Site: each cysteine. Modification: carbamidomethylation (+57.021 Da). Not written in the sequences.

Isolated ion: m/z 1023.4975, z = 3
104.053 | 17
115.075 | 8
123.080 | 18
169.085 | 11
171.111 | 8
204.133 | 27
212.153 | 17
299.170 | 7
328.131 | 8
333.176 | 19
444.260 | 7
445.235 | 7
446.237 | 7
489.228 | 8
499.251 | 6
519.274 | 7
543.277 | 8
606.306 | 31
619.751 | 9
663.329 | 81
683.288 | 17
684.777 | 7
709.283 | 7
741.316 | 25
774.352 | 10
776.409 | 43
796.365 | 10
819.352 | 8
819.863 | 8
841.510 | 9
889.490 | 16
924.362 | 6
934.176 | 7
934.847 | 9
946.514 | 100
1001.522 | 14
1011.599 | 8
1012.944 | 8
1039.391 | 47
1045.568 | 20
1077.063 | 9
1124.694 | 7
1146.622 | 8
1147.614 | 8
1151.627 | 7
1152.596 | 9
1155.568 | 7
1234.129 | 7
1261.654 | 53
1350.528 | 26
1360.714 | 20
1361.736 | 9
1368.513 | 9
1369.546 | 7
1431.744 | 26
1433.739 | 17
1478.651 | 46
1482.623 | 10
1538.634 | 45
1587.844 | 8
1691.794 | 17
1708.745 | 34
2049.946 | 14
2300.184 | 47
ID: VFEM[Oxidation]ADSQDPTMIGVAVDTVGILGSSVEGK (99%)
Modified residues: oxidation on M4
Calculated mass: 3067.4730 Da
Share of listed intensity explained: 58%
Backbone bonds with an ion: 19 of 29
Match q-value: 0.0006
Source protein: 26S proteasome non-ATPase regulatory subunit 5 (Psmd5, Q8BJY1)
Protein positions: 300-329
Organism: Mus musculus
Observed mass: 3067.471 Da
Identified fragments:
- imm(M), 104.053
- IG internal, 171.111
- y2+, 204.133
- y3+, 333.176
- y5+, 519.274
- y6+, 606.306
- y7+, 663.329
- b6+, 709.283
- y8+, 776.409
- y9+, 889.490
- b8+, 924.362
- y10+, 946.514
- b9+, 1039.391
- y11+, 1045.568
- y12+, 1146.622
- y13+, 1261.654
- b12-H2O+, 1350.528
- y14+, 1360.714
- b12+, 1368.513
- y15+, 1431.744
- b14+, 1538.634
- y17+, 1587.844
- b16+, 1708.745

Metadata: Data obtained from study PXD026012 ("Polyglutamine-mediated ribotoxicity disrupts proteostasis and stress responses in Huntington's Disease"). Species listed for the study: Homo sapiens and Mus musculus. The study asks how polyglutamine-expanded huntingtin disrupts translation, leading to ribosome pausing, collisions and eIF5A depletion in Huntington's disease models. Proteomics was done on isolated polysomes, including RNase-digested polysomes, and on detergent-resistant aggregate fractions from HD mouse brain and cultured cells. Conditions of this sample: method: HCD, Orbitrap MS/MS peak list (MaxQuant). The protease used was trypsin. Fragments with a clear isotope pattern were recalculated as singly charged ions.